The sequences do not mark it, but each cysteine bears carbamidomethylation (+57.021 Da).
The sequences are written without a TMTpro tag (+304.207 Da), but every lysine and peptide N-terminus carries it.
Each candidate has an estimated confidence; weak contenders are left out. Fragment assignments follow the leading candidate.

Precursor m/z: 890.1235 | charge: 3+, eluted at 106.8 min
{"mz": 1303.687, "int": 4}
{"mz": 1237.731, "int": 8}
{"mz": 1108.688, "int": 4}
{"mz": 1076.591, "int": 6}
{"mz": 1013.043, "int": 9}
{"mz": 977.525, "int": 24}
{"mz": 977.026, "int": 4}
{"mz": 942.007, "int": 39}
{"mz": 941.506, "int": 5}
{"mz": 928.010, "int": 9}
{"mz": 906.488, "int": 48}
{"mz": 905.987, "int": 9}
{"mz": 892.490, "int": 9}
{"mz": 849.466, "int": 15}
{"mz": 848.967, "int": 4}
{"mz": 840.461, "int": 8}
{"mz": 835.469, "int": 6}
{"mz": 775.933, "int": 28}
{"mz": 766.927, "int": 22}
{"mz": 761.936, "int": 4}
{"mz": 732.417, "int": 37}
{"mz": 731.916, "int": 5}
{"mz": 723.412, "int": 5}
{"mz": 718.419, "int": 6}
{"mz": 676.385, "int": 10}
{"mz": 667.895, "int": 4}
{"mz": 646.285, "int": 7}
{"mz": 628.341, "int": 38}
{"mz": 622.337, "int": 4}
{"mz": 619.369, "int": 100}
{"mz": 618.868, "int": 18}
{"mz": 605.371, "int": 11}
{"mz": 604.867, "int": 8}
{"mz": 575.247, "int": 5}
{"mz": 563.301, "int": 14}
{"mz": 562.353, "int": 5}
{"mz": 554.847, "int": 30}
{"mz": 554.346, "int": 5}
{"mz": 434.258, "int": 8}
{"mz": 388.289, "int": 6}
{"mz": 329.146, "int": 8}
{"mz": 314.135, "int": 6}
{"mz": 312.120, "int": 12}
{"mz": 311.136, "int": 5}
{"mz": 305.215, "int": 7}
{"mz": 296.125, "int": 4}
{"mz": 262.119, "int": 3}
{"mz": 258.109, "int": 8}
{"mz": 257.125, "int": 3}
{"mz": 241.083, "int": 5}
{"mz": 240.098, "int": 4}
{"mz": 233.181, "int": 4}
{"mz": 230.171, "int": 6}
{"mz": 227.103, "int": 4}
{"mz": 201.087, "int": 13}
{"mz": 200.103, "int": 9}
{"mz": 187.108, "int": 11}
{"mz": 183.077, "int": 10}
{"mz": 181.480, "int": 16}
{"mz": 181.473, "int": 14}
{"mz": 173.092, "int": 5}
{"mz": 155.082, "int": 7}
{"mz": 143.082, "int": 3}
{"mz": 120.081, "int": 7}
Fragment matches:
187.108  y2 +AP
434.258  b1 +E
563.301  b2 +E
676.385  b3 +I
1108.688  b4 +K
554.847  b4 2+
1237.731  b5 +E
619.369  b5 2+
667.895  b6 2+ +P
732.417  b7 2+ +E
775.933  b8 2+ +S
849.466  b9 2+ +F
906.488  b10 2+ +N
942.007  b11 2+ +A
977.525  b12 2+ +A
1013.043  b13 2+ +A
723.412  b7-H2O 2+
766.927  b8-H2O 2+
840.461  b9-H2O 2+
143.082  AA internal
173.092  EA-CO internal
183.077  EA-H2O internal
200.103  AQ internal
201.087  EA internal
227.103  EP internal
240.098  QE-H2O internal
257.125  NAA internal
258.109  QE internal
262.119  FN internal
296.125  PES-H2O internal
311.136  AQE-H2O internal
314.135  PES internal
329.146  AQE internal
562.353  KE internal
575.247  PESFN internal
646.285  PESFNA internal
120.081  imm F
305.215  whole tag
Ranking:
#1 EEIKEPESFNAAAQEAEAP - very strong
Mods: only the fixed ones | Elemental formula: C104[13C]14H184N24[15N]4O41 | Calculated monoisotopic mass: 2667.3525 Da | Mass error: -1.4 ppm | Share of listed intensity explained: 71% | Backbone bonds with an ion: 14 of 18 | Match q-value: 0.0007 | Protein: Reticulon-4 (Rtn4, Q99P72) | Protein's organism: Mus musculus | Cleavage: one end was not made by the enzyme | Residues whose order the peaks leave open: Q14-E17, A18-P19

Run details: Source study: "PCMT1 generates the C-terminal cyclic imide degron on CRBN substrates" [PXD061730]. Organisms in this study: Homo sapiens and Mus musculus. The study tests whether the enzyme PCMT1 forms the C-terminal cyclic imide degron recognised by cereblon (CRBN), and how PCMT1 and CRBN regulate substrates such as GLUL and PPA1. The deposited runs are high-pH fractions of one TMT-multiplexed proteome of hippocampus from wild-type and Crbn knockout mice, with 4 mice per genotype. Urea lysis, reduction and alkylation, methanol-chloroform precipitation, Lys-C/trypsin digestion, TMTpro 16-plex labelling, high-pH reverse-phase fractionation into 20 pooled fractions, LC-MS/MS on an Orbitrap Eclipse. The sample: run type: fraction series; material: hippocampus; tmt channels: wild type and Crbn knockout mice (4 each); fraction: 4. Proteins were proteolysed with trypsin. Recorded with HCD fragmentation (instrument: Orbitrap Eclipse).